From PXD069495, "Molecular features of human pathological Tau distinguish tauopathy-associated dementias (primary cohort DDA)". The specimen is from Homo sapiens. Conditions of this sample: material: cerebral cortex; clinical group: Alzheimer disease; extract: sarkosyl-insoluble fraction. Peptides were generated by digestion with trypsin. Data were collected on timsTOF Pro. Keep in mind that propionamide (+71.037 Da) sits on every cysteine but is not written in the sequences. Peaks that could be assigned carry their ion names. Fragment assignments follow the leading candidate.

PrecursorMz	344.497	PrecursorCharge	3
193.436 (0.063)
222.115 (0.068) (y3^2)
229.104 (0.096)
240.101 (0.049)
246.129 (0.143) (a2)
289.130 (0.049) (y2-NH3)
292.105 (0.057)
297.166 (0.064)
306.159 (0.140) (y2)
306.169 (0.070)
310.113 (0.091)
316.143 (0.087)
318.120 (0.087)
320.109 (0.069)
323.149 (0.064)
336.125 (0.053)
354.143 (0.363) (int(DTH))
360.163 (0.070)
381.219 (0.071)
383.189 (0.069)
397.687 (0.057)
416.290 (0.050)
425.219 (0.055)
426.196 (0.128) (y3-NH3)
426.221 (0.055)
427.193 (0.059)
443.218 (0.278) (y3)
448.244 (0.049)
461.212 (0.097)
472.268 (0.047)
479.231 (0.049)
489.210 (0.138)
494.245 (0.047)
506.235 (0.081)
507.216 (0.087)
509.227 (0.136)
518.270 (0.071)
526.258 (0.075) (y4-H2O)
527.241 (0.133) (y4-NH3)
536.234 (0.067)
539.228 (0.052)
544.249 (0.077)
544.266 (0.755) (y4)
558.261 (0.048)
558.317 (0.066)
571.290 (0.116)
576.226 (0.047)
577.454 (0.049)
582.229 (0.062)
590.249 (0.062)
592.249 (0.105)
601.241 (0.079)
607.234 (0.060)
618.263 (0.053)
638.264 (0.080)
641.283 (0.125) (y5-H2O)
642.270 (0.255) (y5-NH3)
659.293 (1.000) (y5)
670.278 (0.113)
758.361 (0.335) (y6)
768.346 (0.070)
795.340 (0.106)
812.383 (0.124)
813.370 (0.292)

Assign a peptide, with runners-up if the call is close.
VCVDTHMR
Confidence: high, 99%